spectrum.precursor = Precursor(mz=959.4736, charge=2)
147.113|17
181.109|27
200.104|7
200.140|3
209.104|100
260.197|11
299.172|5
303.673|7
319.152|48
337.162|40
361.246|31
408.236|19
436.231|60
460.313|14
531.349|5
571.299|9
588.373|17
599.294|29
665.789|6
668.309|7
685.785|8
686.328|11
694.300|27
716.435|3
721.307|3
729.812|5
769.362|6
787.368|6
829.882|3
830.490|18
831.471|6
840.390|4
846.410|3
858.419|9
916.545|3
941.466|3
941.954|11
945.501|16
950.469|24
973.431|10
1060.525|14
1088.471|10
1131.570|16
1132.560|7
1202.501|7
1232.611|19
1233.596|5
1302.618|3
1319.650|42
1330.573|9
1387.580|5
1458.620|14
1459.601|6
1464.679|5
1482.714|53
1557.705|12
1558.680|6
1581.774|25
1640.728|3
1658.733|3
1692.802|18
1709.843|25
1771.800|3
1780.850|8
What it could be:
1) HAQVYSTADDNQGAVTIK: 99%
Precursor error: +5.1 ppm; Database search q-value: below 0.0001; Precursor neutral mass: 1916.933 Da
Annotation: 209.10: b2, 436.23: b4, 1482.71: y14, 319.15: b3-18, 1319.65: y13, 337.16: b3, 361.25: y3, 599.29: b5, 694.30: b13(2+), 181.11: a2, 1709.84: y16, 1581.77: y15, 950.47: parent-18(2+), 408.24: a4, 1232.61: y12, 1692.80: y16-17, 588.37: y6, 147.11: y1, 1131.57: y11, 945.50: y9, 1458.62: b14, 1060.53: y10, 460.31: y4, 1557.71: b15, 260.20: y2, 686.33: b6, 973.43: b9, 1088.47: b10, 571.30: a5, 858.42: b8, 1330.57: b12, 685.79: b13-17(2+), 1780.85: y17, 200.10: AQ internal, 668.31: b6-18, 1202.50: b11, 665.79: b12(2+), 787.37: b7, 769.36: b7-18, 299.17: AQV internal, 531.35: y5, 1464.68: y14-18, 1387.58: b13, 729.81: b14(2+), 840.39: b8-18, 1640.73: b16-18, 846.41: y16-18(2+), 829.88: b16(2+), 721.31: b14-17(2+), 716.44: y7, 1658.73: b16, 1302.62: y13-17, 1771.80: b17

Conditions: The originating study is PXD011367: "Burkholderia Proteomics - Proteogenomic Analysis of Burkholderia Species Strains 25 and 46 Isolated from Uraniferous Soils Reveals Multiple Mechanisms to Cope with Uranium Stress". The biological material was derived from Burkholderia sp. H5.7(2011). The digest was prepared with trypsin. Data acquired on Q Exactive.